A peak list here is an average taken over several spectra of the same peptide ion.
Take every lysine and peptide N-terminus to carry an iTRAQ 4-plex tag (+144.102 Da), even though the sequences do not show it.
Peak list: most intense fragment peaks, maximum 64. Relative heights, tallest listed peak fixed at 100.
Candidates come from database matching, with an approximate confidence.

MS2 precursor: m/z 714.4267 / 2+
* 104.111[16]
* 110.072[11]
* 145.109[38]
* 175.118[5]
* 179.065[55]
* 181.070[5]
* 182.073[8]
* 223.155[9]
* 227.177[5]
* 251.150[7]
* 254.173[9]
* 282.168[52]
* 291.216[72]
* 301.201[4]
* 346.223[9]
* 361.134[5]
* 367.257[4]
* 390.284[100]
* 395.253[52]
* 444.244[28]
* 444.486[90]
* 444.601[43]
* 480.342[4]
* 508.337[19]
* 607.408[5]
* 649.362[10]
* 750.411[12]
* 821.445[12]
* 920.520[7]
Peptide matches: {"HIIVATGSDVK": "99%"}
Monoisotopic mass: 1426.8387 Da | Matched intensity: 60% | Backbone bonds with an ion: 8 of 10 | Stretches of unproven order: G7-D9
Fragment assignments:
* 104.111[16] (none)
* 110.072[11] (imm(H))
* 145.109[38] (whole tag)
* 175.118[5] (none)
* 179.065[55] (none)
* 181.070[5] (none)
* 182.073[8] (none)
* 223.155[9] (none)
* 227.177[5] (internal-II)
* 251.150[7] (none)
* 254.173[9] (a1)
* 282.168[52] (b1)
* 291.216[72] (y1)
* 301.201[4] (none)
* 346.223[9] (none)
* 361.134[5] (internal-TGSD)
* 367.257[4] (a2)
* 390.284[100] (y2)
* 395.253[52] (b2)
* 444.244[28] (none)
* 444.486[90] (none)
* 444.601[43] (none)
* 480.342[4] (a3)
* 508.337[19] (b3)
* 607.408[5] (b4)
* 649.362[10] (y5)
* 750.411[12] (y6)
* 821.445[12] (y7)
* 920.520[7] (y8)

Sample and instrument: The sample analysed here came from Arabidopsis thaliana. Tandem mass spectra were obtained by HCD.